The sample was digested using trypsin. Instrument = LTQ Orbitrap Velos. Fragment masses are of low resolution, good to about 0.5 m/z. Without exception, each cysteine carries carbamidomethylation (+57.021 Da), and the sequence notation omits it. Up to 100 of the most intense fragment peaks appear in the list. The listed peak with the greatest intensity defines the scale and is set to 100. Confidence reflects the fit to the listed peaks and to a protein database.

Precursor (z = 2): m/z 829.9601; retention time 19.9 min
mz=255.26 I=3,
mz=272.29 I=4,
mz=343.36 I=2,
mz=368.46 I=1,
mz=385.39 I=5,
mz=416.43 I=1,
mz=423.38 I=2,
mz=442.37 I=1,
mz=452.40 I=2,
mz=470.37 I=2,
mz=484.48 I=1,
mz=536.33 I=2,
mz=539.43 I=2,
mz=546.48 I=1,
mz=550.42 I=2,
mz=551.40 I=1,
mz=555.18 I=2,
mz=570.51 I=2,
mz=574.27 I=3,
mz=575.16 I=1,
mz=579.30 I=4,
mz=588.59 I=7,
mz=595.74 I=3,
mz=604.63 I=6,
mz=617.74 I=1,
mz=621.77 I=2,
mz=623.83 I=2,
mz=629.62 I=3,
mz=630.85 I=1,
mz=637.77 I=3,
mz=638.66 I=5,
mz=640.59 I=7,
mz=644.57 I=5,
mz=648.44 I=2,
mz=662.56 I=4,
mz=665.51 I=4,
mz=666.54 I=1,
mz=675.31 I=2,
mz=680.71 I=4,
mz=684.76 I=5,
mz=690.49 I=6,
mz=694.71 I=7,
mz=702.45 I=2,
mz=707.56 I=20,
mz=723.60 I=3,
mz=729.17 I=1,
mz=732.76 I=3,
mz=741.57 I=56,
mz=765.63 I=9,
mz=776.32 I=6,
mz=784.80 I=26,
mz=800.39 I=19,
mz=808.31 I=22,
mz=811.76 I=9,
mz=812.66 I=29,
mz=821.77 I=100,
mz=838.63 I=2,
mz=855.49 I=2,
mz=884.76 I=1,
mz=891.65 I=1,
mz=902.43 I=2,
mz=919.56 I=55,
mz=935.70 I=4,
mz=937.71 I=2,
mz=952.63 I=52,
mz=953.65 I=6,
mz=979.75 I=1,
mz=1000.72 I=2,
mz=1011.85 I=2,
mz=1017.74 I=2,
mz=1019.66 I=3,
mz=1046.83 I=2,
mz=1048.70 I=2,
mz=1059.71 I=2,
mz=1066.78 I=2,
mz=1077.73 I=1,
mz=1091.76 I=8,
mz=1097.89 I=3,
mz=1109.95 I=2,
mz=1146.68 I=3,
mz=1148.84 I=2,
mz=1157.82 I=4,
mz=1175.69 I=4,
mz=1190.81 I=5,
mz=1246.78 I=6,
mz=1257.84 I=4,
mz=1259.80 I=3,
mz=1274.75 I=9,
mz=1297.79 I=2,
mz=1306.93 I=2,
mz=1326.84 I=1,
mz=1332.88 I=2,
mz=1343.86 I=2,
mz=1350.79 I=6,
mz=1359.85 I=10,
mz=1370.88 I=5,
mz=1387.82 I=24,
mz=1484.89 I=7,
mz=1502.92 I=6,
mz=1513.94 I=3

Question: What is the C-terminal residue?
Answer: R (arginine).

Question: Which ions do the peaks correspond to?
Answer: 272.29 y2 +PR; 385.39 y3 +L; 640.59 y6 +GVV; 741.57 y7 +T; 952.63 y9 +PN; 604.63 y11^2+ +VR; 707.56 b5; 1019.66 b8 +PNT; 1175.69 b10 +GV; 1274.75 b11 +V; 1387.82 b12 +L; 1484.89 b13 +P; 255.26 y2-17; 723.60 y7-18; 838.63 y8-17; 935.70 y9-17; 1091.76 y10-17; 1190.81 y11-17; 1350.79 y12-17; 1513.94 y13-17; 690.49 b5-17; 1059.71 b9-17; 1257.84 b11-17; 1370.88 b12-17; 1048.70 a9; 1246.78 a11; 1359.85 a12; 953.65 y9 13C

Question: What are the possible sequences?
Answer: KYCVRPNTGVVLPR (99%)

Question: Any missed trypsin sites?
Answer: 1 in total, after K1.